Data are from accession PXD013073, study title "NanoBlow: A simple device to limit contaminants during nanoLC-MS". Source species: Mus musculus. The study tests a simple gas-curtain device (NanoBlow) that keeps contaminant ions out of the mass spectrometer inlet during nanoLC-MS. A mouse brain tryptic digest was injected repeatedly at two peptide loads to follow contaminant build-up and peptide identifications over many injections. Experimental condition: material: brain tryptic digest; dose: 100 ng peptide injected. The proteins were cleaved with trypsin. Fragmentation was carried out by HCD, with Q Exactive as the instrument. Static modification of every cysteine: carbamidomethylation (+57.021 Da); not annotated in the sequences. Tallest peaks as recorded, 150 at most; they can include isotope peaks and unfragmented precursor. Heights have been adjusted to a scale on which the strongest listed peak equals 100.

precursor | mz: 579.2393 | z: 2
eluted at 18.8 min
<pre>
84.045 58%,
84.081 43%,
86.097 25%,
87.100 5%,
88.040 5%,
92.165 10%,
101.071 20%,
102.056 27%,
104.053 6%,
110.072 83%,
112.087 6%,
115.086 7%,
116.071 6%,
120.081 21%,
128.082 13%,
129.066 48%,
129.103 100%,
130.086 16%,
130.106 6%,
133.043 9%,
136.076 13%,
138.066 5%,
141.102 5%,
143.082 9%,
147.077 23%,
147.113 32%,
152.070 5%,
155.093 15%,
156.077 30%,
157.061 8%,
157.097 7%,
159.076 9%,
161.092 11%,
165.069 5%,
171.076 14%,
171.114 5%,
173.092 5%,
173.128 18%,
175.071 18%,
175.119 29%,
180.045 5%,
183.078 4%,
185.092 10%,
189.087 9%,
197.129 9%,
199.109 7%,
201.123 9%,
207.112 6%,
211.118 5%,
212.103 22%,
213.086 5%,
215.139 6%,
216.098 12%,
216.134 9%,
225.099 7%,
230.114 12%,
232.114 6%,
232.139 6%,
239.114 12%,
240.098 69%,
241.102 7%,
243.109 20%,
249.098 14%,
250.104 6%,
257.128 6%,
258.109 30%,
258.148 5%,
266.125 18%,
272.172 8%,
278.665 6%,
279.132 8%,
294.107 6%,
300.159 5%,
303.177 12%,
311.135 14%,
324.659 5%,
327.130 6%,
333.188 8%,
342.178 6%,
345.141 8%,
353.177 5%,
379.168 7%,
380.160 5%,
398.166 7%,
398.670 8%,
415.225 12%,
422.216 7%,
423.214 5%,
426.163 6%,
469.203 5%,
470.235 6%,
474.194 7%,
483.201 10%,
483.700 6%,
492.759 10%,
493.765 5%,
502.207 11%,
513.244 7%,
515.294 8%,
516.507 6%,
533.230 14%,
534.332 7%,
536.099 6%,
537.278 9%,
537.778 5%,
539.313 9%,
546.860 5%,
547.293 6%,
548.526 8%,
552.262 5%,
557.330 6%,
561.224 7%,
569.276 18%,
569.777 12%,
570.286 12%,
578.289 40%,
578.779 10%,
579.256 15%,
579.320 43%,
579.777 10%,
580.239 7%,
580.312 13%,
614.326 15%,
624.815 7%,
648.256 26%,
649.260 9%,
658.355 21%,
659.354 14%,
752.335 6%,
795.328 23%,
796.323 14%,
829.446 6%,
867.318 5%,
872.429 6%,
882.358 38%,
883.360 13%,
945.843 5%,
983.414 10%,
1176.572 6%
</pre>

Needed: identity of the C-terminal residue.
Residue: arginine (R).

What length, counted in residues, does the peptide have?
Its length is 11 residues.

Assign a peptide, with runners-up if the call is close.
SSTSFDDDAGR [99%]

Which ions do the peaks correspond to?
88.04 is imm(D), 112.09 is imm(R-NH3), 120.08 is imm(F), 147.08 is a2+, 157.06 is b2-H2O+, 175.07 is b2+, 175.12 is y1+, 232.14 is y2+, 258.11 is b3-H2O+, 303.18 is y3+, 345.14 is b4-H2O+, 398.17 is y7++, 483.20 is y9-H2O++, 483.70 is y9-H2O++ isotope, 533.23 is y5+, 648.26 is y6+, 649.26 is y6+ isotope, 795.33 is y7+, 882.36 is y8+, 883.36 is y8+ isotope, 983.41 is y9+

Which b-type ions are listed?
b2.

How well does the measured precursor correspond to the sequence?
Taking 579.2389 as the calculated m/z, the error equals +0.7 ppm.

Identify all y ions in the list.
y1, y2, y3, y5, y6, y7, y8 and y9.

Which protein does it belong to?
Protein piccolo (Pclo, Q9QYX7), residues 1550 to 1560.